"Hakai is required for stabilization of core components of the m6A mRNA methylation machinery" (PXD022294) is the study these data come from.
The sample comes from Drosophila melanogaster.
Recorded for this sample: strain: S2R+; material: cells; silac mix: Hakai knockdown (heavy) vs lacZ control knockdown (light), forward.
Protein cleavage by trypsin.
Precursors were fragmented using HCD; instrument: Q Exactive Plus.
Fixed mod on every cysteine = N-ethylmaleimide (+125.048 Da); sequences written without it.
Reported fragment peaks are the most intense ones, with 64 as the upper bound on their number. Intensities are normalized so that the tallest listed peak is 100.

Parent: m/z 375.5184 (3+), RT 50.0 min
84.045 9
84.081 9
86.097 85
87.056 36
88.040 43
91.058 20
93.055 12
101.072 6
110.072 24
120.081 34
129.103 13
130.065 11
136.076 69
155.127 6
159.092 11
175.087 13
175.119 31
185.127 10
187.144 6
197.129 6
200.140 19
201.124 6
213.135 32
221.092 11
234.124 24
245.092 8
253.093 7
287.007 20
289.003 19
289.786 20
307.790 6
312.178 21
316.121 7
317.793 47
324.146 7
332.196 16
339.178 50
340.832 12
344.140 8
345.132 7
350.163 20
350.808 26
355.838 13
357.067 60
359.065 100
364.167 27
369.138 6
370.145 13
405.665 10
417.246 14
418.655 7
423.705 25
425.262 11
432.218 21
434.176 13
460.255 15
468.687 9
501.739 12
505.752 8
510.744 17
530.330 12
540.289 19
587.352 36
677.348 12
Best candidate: NFWHDIHR (confident, 99%)
Monoisotopic mass: 1123.5312 Da
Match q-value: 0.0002
Protein match: carboxylesterase (gas, Q8IGQ2)
Position in protein: 422-429
Neutral mass: 1123.533 Da
Order not fixed by the main ion series: none
Fragment annotation:
84.045 9 none
84.081 9 none
86.097 85 L/I immonium
87.056 36 a1
88.040 43 D immonium
91.058 20 none
93.055 12 none
101.072 6 none
110.072 24 H immonium
120.081 34 F immonium
129.103 13 none
130.065 11 none
136.076 69 none
155.127 6 none
159.092 11 W immonium
175.087 13 none
175.119 31 y1
185.127 10 none
187.144 6 none
197.129 6 none
200.140 19 none
201.124 6 none
213.135 32 y3 2+
221.092 11 none
234.124 24 a2
245.092 8 b2-NH3
253.093 7 none
287.007 20 none
289.003 19 none
289.786 20 none
307.790 6 none
312.178 21 y2
316.121 7 none
317.793 47 none
324.146 7 none
332.196 16 none
339.178 50 y5 2+
340.832 12 none
344.140 8 none
345.132 7 none
350.163 20 none
350.808 26 none
355.838 13 none
357.067 60 none
359.065 100 none
364.167 27 none
369.138 6 none
370.145 13 none
405.665 10 none
417.246 14 none
418.655 7 none
423.705 25 y6-NH3 2+
425.262 11 y3
432.218 21 y6 2+
434.176 13 none
460.255 15 none
468.687 9 none
501.739 12 none
505.752 8 y7 2+
510.744 17 none
530.330 12 none
540.289 19 y4
587.352 36 none
677.348 12 y5